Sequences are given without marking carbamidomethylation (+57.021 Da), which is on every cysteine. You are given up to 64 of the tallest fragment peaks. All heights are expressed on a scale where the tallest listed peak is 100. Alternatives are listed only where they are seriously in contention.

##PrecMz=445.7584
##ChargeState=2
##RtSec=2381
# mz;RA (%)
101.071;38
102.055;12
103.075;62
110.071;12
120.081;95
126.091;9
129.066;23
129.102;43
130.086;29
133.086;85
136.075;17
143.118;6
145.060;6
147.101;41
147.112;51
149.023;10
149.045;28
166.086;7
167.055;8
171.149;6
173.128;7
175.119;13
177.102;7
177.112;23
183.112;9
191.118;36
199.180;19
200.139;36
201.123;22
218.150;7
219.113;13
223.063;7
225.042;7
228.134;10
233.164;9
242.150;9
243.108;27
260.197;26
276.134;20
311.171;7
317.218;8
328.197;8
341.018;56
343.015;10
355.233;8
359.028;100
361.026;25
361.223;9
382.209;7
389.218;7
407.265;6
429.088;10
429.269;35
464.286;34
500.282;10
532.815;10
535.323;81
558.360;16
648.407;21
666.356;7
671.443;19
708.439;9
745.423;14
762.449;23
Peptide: GANIAGFLK, probability 98%
Mods: none | Elemental formula: C41H67N11O11 | Theoretical neutral mass: 889.5022 Da | Precursor error: +0.1 ppm | Share of listed intensity explained: 38% | Cleavages seen: 7 of 8 | Observed mass: 889.502 Da | Cleavage: one end was not made by the enzyme
Annotated peaks: 120.081 F immonium, 535.323 y5+, 147.112 y1+, 129.102 y1-H2O+, 101.071 a2+, 464.286 y4+, 130.086 y1-NH3+, 243.108 b3+, 260.197 y2+, 129.066 b2+, 762.449 y7+, 648.407 y6+, 276.134 internal AGF, 745.423 y7-NH3+, 242.150 internal IAG, 389.218 internal IAGF, 407.265 y3+

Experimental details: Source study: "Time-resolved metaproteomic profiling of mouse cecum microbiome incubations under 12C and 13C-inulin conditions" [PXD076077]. Cleaved with trypsin. These are HCD spectra acquired on Orbitrap Fusion.